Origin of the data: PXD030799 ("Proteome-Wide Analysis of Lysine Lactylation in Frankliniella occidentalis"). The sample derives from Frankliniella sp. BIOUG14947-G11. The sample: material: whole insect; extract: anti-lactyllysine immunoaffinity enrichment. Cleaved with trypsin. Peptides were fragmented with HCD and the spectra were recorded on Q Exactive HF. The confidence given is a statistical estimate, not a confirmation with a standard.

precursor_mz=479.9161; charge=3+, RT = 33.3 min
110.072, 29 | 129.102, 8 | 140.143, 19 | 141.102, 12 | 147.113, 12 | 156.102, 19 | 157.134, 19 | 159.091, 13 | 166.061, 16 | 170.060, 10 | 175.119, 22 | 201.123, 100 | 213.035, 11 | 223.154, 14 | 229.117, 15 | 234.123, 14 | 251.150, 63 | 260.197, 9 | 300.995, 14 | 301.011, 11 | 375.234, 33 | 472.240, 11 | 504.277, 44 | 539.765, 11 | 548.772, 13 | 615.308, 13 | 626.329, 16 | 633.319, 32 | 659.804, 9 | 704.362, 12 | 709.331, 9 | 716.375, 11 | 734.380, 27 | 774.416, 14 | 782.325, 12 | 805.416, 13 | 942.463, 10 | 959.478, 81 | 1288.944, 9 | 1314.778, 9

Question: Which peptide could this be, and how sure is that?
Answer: DLLHPSAAEEK[+72.0211]R
Confidence: 90%

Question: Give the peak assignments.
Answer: imm(H) = 110.072; y1 = 175.119; a2 = 201.123; int. LH-CO = 223.154; b2 = 229.117; int. LH = 251.150; y2 = 375.234; y3 = 504.277; y9-H2O^2+ = 539.765; y9^2+ = 548.772; y4-H2O = 615.308; y4 = 633.319; y5 = 704.362; b7-H2O = 716.375; b7 = 734.380; b8 = 805.416; y8 = 959.478

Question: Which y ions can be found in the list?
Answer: y1, y2, y3, y4, y5, y8 and y9.

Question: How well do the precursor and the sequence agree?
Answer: With a calculated m/z of 479.9159, the error comes to +0.4 ppm.

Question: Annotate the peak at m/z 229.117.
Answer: What appears at m/z 229.117 is b2, namely the first 2 residues (DL), charge 1+.